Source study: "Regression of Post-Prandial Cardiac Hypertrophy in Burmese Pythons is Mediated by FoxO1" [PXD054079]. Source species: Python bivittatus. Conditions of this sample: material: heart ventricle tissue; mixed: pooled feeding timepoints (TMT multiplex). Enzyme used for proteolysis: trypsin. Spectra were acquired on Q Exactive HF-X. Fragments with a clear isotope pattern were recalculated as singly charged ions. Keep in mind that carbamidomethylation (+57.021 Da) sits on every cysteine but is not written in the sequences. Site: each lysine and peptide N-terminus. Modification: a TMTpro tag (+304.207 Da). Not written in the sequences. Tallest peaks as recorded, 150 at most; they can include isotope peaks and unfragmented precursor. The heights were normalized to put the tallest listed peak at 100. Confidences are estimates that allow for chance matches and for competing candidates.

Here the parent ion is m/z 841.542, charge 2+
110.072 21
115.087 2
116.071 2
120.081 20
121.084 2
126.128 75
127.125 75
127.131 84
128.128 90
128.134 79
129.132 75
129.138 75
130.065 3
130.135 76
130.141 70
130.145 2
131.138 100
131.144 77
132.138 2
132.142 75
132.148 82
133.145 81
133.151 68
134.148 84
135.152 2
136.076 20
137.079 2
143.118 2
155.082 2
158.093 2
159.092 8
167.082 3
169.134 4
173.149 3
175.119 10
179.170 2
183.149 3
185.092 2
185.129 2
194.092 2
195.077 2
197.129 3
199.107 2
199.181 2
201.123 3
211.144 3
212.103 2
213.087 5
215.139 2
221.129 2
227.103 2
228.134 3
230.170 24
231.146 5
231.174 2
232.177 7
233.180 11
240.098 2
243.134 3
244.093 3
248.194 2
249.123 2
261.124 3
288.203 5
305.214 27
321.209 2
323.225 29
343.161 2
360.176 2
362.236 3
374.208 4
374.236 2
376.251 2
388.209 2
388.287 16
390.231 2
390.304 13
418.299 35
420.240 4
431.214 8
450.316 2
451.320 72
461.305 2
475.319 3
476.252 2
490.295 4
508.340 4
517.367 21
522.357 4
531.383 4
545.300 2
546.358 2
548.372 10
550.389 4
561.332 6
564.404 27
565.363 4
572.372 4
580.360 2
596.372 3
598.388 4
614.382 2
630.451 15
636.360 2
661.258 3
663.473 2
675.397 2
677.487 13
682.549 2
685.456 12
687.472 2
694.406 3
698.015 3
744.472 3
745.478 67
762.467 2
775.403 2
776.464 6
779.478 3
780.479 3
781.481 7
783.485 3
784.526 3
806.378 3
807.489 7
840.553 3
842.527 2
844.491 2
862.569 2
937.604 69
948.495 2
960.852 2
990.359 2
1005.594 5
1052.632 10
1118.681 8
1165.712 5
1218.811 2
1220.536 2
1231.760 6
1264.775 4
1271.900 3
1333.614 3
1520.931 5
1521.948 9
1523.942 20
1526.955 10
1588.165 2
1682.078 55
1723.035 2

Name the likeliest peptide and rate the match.
  LVLDPYLLK, secure

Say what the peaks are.
y1 451.320, y2 564.404, y3 677.487, y5 937.604, y6 1052.632, y7 1165.712, y8 1264.775, b1 418.299, b2 517.367, b3 630.451, b4 745.478, b6 1005.594, b7 1118.681, b8 1231.760, a1 390.304, precursor 1682.078, DP-CO internal 185.092, DP internal 213.087, PY internal 261.124, PYL internal 374.208, immonium Y 136.076, cleaved tag 305.214, tag reporter 126.128, tag reporter 127.125, tag reporter 127.131, tag reporter 128.128, tag reporter 128.134, tag reporter 129.132, tag reporter 129.138, tag reporter 130.135, tag reporter 130.141, tag reporter 130.145, tag reporter 131.138, tag reporter 131.144, tag reporter 132.138, tag reporter 132.142, tag reporter 132.148, tag reporter 133.145, tag reporter 133.151, tag reporter 134.148, tag reporter 135.152, immonium Y 13C 137.079

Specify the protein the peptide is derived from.
Small ribosomal subunit protein uS17m (MRPS17, A0A9F2QXB7), residues 33 to 41.

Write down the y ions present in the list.
y1, y2, y3, y5, y6, y7 and y8.

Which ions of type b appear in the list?
b1, b2, b3, b4, b6, b7 and b8.

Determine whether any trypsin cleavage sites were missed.
No missed sites.